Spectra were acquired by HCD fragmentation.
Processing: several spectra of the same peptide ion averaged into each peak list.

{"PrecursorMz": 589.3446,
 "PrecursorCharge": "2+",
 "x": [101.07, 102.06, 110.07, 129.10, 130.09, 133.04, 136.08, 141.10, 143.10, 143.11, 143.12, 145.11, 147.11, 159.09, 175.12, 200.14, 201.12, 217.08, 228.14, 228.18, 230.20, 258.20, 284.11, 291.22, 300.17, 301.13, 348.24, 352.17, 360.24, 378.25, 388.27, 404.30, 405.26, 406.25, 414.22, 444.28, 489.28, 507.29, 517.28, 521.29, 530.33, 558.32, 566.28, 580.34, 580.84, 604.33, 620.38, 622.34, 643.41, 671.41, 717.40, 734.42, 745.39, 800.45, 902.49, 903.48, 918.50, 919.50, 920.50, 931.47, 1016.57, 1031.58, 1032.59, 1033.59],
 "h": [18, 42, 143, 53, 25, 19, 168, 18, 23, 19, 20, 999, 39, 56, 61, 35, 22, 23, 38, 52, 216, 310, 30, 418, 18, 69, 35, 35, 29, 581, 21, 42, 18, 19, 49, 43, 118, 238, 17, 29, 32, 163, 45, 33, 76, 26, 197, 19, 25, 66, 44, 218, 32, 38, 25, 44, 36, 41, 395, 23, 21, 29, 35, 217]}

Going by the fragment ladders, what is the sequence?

At charge 2+, a precursor m/z of 589.3446 gives a neutral mass of 1176.675 Da.

y-ion series, C-terminus onward, starting at 19.018 (water plus a proton):
y1 291.22: +272.20 = K(+144.10)
y2 378.25: +87.03 = S
y3 507.29: +129.04 = E
y4 620.38: +113.09 = L/I
y5 734.42: +114.04 = N
y6 920.50: +186.08 = W
Gap from the last y ion to MH+: 257.18 = L/I with the terminal +144.10

From a start of one proton (1.007), the b ions read from the N-terminal end:
b1 258.20: +257.19 = L/I with the terminal +144.10
b2 444.28: +186.08 = W
b3 558.32: +114.04 = N
b4 671.41: +113.09 = L/I
b5 800.45: +129.04 = E
Subtracting water and the last b ion from MH+: 359.22 = maybe K(+144.10) + S; order not shown

The peptide assignment is (+144.10)-LWNLESK(+144.10), for which the calculated mass is 1176.675 Da. The mass differences alone cannot distinguish L from I.

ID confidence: 0.99
Ions assigned: 102.06 -> imm(E) | 145.11 -> tag ion | 159.09 -> imm(W) | 200.14 -> int(NL-CO) | 217.08 -> int(ES) | 228.14 -> int(NL) | 230.20 -> a1+ | 258.20 -> b1+ | 291.22 -> y1+ | 301.13 -> int(WN) | 360.24 -> y2-H2O+ | 378.25 -> y2+ | 414.22 -> int(WNL) | 444.28 -> b2+ | 489.28 -> y3-H2O+ | 507.29 -> y3+ | 530.33 -> a3+ | 558.32 -> b3+ | 580.34 -> parent-H2O++ | 580.84 -> parent-NH3++ | 620.38 -> y4+ | 643.41 -> a4+ | 671.41 -> b4+ | 717.40 -> y5-NH3+ | 734.42 -> y5+ | 800.45 -> b5+ | 902.49 -> y6-H2O+ | 903.48 -> y6-NH3+ | 920.50 -> y6+